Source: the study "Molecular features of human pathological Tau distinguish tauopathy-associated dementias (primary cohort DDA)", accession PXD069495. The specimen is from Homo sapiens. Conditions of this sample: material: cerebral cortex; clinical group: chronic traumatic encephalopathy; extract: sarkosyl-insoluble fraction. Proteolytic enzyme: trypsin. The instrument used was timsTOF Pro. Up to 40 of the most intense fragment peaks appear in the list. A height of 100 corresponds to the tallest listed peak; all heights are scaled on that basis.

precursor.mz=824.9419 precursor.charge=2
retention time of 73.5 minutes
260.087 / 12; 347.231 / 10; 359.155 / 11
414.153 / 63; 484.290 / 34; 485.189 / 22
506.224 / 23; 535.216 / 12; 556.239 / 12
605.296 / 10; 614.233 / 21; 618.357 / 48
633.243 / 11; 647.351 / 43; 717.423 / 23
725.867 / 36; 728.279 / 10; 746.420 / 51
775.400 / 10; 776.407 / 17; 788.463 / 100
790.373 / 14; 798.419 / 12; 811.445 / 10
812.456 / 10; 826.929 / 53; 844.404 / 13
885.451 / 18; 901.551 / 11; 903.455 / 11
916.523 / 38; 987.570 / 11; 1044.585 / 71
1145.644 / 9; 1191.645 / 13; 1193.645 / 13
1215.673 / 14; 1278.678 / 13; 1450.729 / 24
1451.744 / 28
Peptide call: VVGDSFGAGIVYHLSK
Confidence: firm
Formula: C76H117N19O22 | Precursor error: +4.4 ppm | Backbone bonds with an ion: 12 of 15 | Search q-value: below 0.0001 | Protein: Excitatory amino acid transporter 2 (SLC1A2, P43004) | Termini: one end was not made by the enzyme
Labelled peaks:
260.087,int. GDS
347.231,y3
359.155,int. VGDS
484.290,y4
605.296,b6
647.351,y5
725.867,y14++
746.420,y6
775.400,y15++
790.373,b9
885.451,b10-H2O
903.455,b10
916.523,y8
987.570,y9
1044.585,y10
1191.645,y11
1278.678,y12
1450.729,y14
1451.744,y14 M+1